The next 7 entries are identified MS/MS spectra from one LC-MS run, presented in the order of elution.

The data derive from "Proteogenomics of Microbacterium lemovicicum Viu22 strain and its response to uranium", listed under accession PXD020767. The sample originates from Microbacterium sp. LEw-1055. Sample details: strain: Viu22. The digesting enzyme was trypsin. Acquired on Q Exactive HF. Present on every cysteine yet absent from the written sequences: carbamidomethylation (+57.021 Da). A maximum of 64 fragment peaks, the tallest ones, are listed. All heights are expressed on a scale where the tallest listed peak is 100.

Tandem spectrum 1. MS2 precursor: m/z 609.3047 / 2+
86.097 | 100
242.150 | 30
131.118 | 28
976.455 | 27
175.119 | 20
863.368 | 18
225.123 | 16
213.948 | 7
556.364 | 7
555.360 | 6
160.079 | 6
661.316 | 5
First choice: IQLSDEEVER
ID confidence: highly likely
Peak labels:
175.119  y(1)
661.316  y(5)
863.368  y(7)
976.455  y(8)
242.150  b(2)
225.123  b(2)-NH3
86.097  imm(L/I)

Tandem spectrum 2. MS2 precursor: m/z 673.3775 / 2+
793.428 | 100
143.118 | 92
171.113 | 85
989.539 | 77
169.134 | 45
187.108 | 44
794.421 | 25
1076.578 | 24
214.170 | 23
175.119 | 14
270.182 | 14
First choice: AVVSPVPYSTVAR
ID confidence: highly likely
Peak labels:
175.119  y(1)
793.428  y(7)
989.539  y(9)
1076.578  y(10)
171.113  b(2)
270.182  b(3)
143.118  a(2)
187.108  int. VS

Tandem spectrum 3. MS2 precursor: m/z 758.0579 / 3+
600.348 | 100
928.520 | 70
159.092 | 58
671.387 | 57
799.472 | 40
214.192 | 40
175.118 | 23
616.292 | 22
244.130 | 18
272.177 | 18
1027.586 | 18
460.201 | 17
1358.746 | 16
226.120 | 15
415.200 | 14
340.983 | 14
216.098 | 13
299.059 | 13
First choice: TDKDGVWIDSQVEKAPNLTR
ID confidence: highly likely
Peak labels:
175.118  y(1)
600.348  y(5)
671.387  y(6)
799.472  y(7)
928.520  y(8)
1027.586  y(9)
460.201  b(4)
616.292  b(6)
216.098  int. SQ
244.130  int. DK
159.092  imm(W)

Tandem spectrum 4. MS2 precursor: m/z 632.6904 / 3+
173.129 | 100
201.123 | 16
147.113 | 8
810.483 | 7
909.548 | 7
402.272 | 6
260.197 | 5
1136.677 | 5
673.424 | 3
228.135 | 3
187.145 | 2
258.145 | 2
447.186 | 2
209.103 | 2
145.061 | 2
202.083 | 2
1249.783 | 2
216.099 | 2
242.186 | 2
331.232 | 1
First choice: SLGSSNTINIVHATVAALK
ID confidence: almost certain
Peak labels:
147.113  y(1)
260.197  y(2)
331.232  y(3)
402.272  y(4)
673.424  y(7)
810.483  y(8)
909.548  y(9)
1136.677  y(11)
201.123  b(2)
258.145  b(3)
242.186  y(2)-H2O
173.129  a(2)
145.061  int. GS
202.083  int. SN
209.103  int. HA
216.099  int. NT
228.135  int. IN

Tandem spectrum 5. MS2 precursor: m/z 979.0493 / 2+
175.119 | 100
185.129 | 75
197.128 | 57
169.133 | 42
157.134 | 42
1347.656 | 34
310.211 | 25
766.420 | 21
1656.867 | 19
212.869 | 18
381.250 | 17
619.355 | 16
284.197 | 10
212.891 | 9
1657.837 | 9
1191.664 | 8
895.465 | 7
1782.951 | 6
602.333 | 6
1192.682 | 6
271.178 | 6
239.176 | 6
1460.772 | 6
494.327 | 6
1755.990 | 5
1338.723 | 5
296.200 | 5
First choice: ALVPVLPSREEFPYAIR
ID confidence: highly likely
Peak labels:
175.119  y(1)
619.355  y(5)
766.420  y(6)
895.465  y(7)
185.129  b(2)
284.197  b(3)
381.250  b(4)
1191.664  b(11)
1338.723  b(12)
1782.951  b(16)
271.178  y(2)-NH3
602.333  y(5)-NH3
1347.656  y(11)-NH3
1460.772  y(12)-NH3
1656.867  y(14)-NH3
157.134  a(2)
169.133  int. VP-CO
197.128  int. VP
310.211  int. LVP

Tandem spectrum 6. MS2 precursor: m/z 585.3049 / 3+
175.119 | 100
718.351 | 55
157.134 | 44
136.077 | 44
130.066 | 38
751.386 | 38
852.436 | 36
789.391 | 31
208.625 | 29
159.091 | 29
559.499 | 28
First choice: LRDFGEALTNWYIR
ID confidence: highly likely
Peak labels:
175.119  y(1)
751.386  y(5)
852.436  y(6)
718.351  b(6)
789.391  b(7)
136.077  imm(Y)
159.091  imm(W)

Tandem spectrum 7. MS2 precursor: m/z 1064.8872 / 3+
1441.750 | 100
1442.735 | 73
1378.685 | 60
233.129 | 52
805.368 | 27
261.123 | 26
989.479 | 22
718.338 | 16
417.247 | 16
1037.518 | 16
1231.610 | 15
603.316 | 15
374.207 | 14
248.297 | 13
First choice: VLAADGSLAHTAAAEPYLPIIEALSDADLER
ID confidence: highly likely
Peak labels:
417.247  y(3)
603.316  y(5)
718.338  y(6)
805.368  y(7)
989.479  y(9)
1231.610  y(11)
1441.750  y(13)
1378.685  b(15)
233.129  int. PY-CO
261.123  int. PY
374.207  int. PYL